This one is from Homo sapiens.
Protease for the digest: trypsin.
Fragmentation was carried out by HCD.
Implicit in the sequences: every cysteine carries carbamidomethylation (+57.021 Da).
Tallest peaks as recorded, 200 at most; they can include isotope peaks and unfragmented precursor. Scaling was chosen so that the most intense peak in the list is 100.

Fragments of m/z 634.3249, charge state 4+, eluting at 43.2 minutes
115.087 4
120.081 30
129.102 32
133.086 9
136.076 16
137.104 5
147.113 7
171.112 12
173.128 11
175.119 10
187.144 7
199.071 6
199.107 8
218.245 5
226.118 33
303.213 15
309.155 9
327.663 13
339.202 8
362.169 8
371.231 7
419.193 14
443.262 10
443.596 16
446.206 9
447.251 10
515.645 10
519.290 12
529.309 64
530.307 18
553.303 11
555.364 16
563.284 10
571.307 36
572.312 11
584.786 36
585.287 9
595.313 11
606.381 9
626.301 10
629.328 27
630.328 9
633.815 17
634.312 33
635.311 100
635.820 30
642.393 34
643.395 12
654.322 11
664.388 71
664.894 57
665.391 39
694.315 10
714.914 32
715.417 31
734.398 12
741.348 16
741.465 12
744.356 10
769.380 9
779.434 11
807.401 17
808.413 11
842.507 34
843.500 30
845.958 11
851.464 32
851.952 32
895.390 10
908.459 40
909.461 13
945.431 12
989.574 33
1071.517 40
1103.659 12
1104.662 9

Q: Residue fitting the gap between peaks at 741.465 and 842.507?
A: A residue mass of 101.048, that of threonine (T), matches the observed gap of 101.042.

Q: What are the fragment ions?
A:
y1	175.119
y2	303.213
y4	529.309
y5	642.393
y6	741.465
y7	842.507
y8	989.574
y11++	664.388
y11+++	443.262
y12++	714.914
y13++	779.434
y15++	851.464
b3	371.231
b5	571.307
b5-H2O	553.303
internal-TP-CO	171.112
internal-TP	199.107
internal-PQ	226.118
internal-PQL	339.202
imm(F)	120.081
y11+++ isotope	443.596
b5 isotope	572.312
y5 isotope	643.395
y11++ isotope	664.894
y11++ 2nd isotope	665.391
y12++ isotope	715.417

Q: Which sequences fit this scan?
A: KIEEAM(ox)DGSETPQLFTVLPEKR [near certain, 99%]